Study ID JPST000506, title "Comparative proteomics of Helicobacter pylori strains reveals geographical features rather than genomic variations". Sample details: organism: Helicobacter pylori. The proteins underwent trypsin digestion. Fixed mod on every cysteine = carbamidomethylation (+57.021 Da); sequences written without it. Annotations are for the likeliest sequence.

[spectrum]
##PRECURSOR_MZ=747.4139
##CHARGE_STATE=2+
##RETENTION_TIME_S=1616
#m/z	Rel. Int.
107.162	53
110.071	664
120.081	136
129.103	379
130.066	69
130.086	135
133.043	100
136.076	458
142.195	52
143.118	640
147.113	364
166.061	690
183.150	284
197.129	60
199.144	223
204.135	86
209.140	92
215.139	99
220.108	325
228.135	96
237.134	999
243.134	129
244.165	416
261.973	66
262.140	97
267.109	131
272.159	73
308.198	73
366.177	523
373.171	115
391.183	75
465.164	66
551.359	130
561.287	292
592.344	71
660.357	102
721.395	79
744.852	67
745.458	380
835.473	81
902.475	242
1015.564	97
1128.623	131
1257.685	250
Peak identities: y1 +K (147.113), y2 +D (262.140), y3 +E (391.183), y5 +GL (561.287), y6 +V (660.357), y8 +EL (902.475), y9 +L (1015.564), y11 +EL (1257.685), b2 +VH (237.134), b3 +E (366.177), b5 +LL (592.344), b6 +E (721.395), y1-H2O (129.103), y1-NH3 (130.086), y3-H2O (373.171), a2 (209.140), int(EL-CO) (215.139), int(EL) (243.134), int(HE) (267.109), Imm-H (110.071)
Sequence: VHELLELVGLEDK
Posterior probability: 99%
Calculated monoisotopic mass: 1492.8137 Da
Bond coverage: 10 of 12
Taxon: Helicobacter pylori
Neutral mass: 1492.813 Da
Residues whose order the peaks leave open: V1-H2, G9-L10